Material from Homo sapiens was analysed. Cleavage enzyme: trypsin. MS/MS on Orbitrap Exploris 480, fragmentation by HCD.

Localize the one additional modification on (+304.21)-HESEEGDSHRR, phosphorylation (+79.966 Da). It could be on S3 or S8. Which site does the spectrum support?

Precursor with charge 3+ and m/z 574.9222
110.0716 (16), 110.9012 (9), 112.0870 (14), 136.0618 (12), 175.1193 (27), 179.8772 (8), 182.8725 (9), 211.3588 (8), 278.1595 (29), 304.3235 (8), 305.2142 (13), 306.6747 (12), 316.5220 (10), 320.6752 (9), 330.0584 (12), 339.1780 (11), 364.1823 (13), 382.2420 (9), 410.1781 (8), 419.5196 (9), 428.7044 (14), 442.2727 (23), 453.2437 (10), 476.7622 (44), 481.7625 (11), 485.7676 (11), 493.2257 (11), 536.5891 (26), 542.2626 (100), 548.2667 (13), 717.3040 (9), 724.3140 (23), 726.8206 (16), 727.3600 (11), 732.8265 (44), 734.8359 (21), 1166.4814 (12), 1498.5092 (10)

(+304.21)-HES(+79.97)EEGDSHRR, with S3 as the site. Judged by y4++ at 278.1595, y6++ at 364.1823 and y7++ at 428.7044, the fit is to S3 and not to S8.

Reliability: secure
Ions assigned:
H immonium: 110.0716
R-NH3 immonium: 112.0870
y1: 175.1193
y4++: 278.1595
intact tag: 305.2142
b3-H3PO4++: 320.6752
y6++: 364.1823
y7++: 428.7044
b1: 442.2727
y8++: 493.2257
parent-H3PO4+++: 542.2626
y6: 727.3600